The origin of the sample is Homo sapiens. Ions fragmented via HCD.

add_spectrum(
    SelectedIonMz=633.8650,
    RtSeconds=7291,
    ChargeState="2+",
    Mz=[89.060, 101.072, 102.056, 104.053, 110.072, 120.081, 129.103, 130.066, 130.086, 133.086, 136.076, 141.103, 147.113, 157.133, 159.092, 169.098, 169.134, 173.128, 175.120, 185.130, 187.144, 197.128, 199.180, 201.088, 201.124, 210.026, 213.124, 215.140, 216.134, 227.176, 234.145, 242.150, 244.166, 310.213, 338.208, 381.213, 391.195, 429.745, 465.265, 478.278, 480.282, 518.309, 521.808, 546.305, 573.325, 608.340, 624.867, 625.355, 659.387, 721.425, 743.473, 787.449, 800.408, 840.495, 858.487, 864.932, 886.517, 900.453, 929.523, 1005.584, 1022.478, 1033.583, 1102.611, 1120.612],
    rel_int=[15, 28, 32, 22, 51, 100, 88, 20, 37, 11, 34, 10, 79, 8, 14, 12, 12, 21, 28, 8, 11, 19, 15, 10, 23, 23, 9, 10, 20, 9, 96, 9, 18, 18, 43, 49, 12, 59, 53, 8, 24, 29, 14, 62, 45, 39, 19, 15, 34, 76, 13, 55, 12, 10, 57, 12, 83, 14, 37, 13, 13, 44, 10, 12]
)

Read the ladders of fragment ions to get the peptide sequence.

Neutral mass 1265.715 Da (precursor m/z 633.8650, 2+).

Stepping through the y ions from the C-terminus, beginning from water plus a proton (19.018):
y1 147.113: +128.095 = K
y2 234.145: +87.032 = S
y3 381.213: +147.068 = F
y4 480.282: +99.069 = V
y5 608.340: +128.058 = Q
y6 721.425: +113.085 = L/I
y7 858.487: +137.062 = H
y8 929.523: +71.036 = A
Step from the last y ion to MH+: 337.20 = an unassigned stretch

We read the b series from the N-terminus, starting from a proton (1.007):
b ion 338.208: +337.201 = an unassigned stretch
b ion 546.305: +208.097 = possibly A + H
b ion 659.387: +113.082 = L/I
b ion 787.449: +128.062 = Q
b ion 886.517: +99.068 = V
b ion 1033.583: +147.066 = F
b ion 1120.612: +87.029 = S
Difference between MH+ less water and the last b ion: 128.10 = K

Result: (337.201 Da)AHLQVFSK, incomplete where a mass is shown. Read L as L or I.

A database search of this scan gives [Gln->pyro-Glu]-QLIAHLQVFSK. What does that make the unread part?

Gap 337.201 -> [Gln->pyro-Glu]-QLI (337.200)
Peptide mass: 1265.713 Da (calculated).

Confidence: almost certain
Assignments: 147.113 y1+ | 234.145 y2+ | 381.213 y3+ | 480.282 y4+ | 608.340 y5+ | 721.425 y6+ | 858.487 y7+ | 429.745 y7++ | 929.523 y8+ | 465.265 y8++ | 521.808 y9++ | 338.208 b3+ | 546.305 b5+ | 659.387 b6+ | 787.449 b7+ | 886.517 b8+ | 1033.583 b9+ | 1120.612 b10+ | 129.103 y1-H2O+ | 130.086 y1-NH3+ | 216.134 y2-H2O+ | 1102.611 b10-H2O+ | 197.128 a2+ | 310.213 a3+ | 518.309 a5+ | 1005.584 a9+ | 625.355 prec-NH3++ | 157.133 IA-CO internal | 185.130 IA internal | 199.180 LI-CO internal | 227.176 LI internal | 242.150 LQ internal | 478.278 HLQV internal | 101.072 immonium Q | 110.072 immonium H | 120.081 immonium F